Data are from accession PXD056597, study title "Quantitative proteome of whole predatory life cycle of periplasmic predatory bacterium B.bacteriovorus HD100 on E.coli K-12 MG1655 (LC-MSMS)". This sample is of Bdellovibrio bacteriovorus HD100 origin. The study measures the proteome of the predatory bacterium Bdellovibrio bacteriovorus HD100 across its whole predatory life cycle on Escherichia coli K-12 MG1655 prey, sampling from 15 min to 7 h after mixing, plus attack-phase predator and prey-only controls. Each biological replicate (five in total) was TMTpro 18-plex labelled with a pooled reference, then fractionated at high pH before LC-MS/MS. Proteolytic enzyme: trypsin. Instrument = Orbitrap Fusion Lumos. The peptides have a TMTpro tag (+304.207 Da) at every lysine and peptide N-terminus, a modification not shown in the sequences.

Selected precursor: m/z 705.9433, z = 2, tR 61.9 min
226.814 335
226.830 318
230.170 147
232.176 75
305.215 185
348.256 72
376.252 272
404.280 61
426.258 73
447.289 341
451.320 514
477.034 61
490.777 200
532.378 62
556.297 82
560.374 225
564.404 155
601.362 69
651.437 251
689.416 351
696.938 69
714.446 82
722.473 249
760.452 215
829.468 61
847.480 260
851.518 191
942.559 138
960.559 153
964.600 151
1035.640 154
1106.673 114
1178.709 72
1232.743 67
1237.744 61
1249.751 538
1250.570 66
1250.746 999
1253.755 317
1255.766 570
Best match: AALEASLK
Estimated confidence: 99%
PTMs: only the fixed ones
Chemical formula: C51[13C]14H113N11[15N]4O18
Theoretical neutral mass: 1409.8739 Da
Precursor mass error: -1.3 ppm
Share of listed intensity explained: 48%
Bonds covered: 7 of 7
Protein match: Large Ala/Glu-rich protein (Bd1169, Q6MNR9)
Position in protein: 459-466
Stretches of unproven order: none
Peaks accounted for:
y1 451.320
b4 689.416
b2 447.289
b1 376.252
b6 847.480
y3 651.437
y4 722.473
b3 560.374
b5 760.452
y5 851.518
tag ion 305.215
y2 564.404
y7 1035.640
y6 964.600
b7-H2O 942.559
y5(2+) 426.258
a1 348.256
p-H2O(2+) 696.938
a3 532.378
b6-H2O 829.468